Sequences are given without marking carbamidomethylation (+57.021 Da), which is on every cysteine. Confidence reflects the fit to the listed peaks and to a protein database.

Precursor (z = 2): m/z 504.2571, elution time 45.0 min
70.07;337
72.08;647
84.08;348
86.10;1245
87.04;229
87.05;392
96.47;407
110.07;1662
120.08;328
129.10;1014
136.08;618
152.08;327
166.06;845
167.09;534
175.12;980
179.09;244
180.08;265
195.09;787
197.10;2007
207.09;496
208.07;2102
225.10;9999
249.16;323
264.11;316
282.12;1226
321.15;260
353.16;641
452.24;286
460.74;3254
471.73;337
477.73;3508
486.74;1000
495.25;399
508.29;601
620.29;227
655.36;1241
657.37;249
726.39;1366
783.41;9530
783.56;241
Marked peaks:
| m/z | ion |
|---|---|
| 175.12 | y1 +R |
| 508.29 | y4 +GLY |
| 655.36 | y5 +F |
| 726.39 | y6 +A |
| 783.41 | y7 +G |
| 460.74 | y8^2 +H |
| 225.10 | b2 +SH |
| 282.12 | b3 +G |
| 353.16 | b4 +A |
| 321.15 | y2-NH3 |
| 207.09 | b2-H2O |
| 264.11 | b3-H2O |
| 197.10 | a2 |
| 495.25 | parent-H2O^2 |
| 167.09 | int HG-CO |
| 195.09 | int HG |
| 86.10 | L/I immonium |
| 110.07 | H immonium |
| 120.08 | F immonium |
| 136.08 | Y immonium |
Proposed sequence: SHGAFGLYR (99%)
PTMs: none
Monoisotopic mass: 1006.4985 Da
Precursor error: +1.2 ppm
Protein's organism: Pristionchus pacificus
Precursor neutral mass: 1006.500 Da
Order not fixed by the main ion series: G6-Y8

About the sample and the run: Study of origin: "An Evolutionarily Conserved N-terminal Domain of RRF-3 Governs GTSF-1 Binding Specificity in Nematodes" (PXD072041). The study covers Caenorhabditis briggsae and Pristionchus pacificus. The sample: material: whole animals (gravid adults); genotype: wild type; treatment: IgG control (rabbit IgG); time: adult; extract: immunoprecipitation. Protease for the digest: trypsin. Spectra were acquired by HCD fragmentation; the instrument was Q Exactive Plus.